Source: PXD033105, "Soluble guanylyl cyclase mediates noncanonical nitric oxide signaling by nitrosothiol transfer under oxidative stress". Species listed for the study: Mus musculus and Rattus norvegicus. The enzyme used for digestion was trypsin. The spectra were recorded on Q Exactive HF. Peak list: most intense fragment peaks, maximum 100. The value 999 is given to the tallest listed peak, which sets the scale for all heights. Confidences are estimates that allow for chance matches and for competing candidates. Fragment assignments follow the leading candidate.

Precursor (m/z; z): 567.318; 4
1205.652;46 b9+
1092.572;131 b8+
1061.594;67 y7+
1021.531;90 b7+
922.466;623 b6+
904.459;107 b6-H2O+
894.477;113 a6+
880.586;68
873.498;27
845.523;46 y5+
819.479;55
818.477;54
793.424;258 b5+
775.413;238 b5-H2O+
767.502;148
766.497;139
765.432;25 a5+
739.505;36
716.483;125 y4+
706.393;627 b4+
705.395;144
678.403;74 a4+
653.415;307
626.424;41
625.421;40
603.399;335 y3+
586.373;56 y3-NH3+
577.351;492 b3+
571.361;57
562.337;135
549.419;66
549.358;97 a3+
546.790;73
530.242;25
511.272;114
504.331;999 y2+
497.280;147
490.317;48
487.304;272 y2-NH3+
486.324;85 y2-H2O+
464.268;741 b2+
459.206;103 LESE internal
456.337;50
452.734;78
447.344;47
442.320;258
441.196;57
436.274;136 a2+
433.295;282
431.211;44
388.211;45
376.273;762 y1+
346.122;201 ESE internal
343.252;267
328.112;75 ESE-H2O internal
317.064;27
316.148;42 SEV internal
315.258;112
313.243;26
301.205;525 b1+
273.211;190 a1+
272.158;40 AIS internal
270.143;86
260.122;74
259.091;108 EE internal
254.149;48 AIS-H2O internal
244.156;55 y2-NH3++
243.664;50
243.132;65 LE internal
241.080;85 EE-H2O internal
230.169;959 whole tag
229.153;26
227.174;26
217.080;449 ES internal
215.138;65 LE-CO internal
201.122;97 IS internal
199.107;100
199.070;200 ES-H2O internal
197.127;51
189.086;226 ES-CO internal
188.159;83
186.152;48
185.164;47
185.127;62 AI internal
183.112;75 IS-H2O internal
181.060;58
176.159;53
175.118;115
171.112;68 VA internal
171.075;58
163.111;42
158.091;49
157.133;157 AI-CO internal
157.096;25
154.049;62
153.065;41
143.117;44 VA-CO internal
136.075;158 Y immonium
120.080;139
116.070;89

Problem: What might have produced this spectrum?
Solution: (tmt)-AYLESEVAISEELVQK(tmt), 99%